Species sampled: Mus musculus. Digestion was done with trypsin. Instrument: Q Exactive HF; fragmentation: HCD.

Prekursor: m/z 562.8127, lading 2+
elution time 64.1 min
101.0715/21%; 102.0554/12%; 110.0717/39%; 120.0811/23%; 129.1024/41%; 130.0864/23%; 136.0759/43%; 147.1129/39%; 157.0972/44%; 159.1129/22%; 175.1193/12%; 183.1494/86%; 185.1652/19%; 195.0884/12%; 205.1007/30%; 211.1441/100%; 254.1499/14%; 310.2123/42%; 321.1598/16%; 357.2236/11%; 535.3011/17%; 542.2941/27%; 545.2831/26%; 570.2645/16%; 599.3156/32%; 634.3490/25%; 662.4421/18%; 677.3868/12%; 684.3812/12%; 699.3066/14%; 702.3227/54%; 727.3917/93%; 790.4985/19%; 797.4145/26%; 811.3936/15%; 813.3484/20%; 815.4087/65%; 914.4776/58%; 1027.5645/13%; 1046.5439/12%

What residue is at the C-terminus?
Lysine (K)

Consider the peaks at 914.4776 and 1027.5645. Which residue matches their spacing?
A residue mass of 113.0841, that of leucine or isoleucine (L/I), matches the observed gap of 113.0869.

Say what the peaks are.
129.1024 = y_1-H2O, 130.0864 = y_1-NH3, 147.1129 = y_1, 183.1494 = a_2, 211.1441 = b_2, 310.2123 = b_3, 542.2941 = y_6, 599.3156 = y_7, 702.3227 = y_8, 815.4087 = y_9, 914.4776 = y_10, 1027.5645 = y_11

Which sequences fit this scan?
PLVLCGPPGSGK 0.99

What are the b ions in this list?
b2 and b3.

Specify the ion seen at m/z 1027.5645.
The peak at m/z 1027.5645 is the ion y_11, which here means the last 11 residues (LVLCGPPGSGK), charge 1+.